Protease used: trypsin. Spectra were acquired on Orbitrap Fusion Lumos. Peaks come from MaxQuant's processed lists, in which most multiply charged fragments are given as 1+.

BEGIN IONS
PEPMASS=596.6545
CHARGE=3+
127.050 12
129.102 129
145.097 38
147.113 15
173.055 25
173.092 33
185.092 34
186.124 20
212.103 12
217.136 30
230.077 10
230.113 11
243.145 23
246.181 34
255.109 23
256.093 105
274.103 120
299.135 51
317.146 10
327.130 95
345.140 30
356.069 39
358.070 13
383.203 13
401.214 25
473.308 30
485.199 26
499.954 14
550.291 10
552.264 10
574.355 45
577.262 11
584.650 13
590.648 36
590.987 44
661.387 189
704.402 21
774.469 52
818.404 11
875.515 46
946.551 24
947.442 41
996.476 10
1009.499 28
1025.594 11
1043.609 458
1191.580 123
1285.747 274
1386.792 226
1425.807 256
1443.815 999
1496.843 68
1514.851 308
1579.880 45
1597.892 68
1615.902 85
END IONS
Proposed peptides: {"GDTAGTGGKPATLSTGAVVK": 0.99}
Mods: none
Formula: C75H130N22O28
Precursor mass error: -0.5 ppm
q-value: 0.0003
Peaks accounted for: 147.113 -> y1, 246.181 -> y2, 473.308 -> y5, 574.355 -> y6, 661.387 -> y7, 774.469 -> y8, 875.515 -> y9, 946.551 -> y10, 1043.609 -> y11, 1285.747 -> y14, 1386.792 -> y15, 1443.815 -> y16, 1514.851 -> y17, 1615.902 -> y18, 173.055 -> b2, 274.103 -> b3, 345.140 -> b4, 129.102 -> y1-18, 1025.594 -> y11-18, 1425.807 -> y16-18, 1496.843 -> y17-18, 1597.892 -> y18-18, 256.093 -> b3-18, 327.130 -> b4-18, 485.199 -> b6-18, 996.476 -> b12-18, 317.146 -> a4, 590.648 -> prec-18^3, 145.097 -> TA-28 internal, 173.092 -> TA internal, 186.124 -> GK internal, 212.103 -> TAG-18 internal, 230.113 -> TAG internal, 243.145 -> GGK internal, 590.987 -> prec-18^3 13C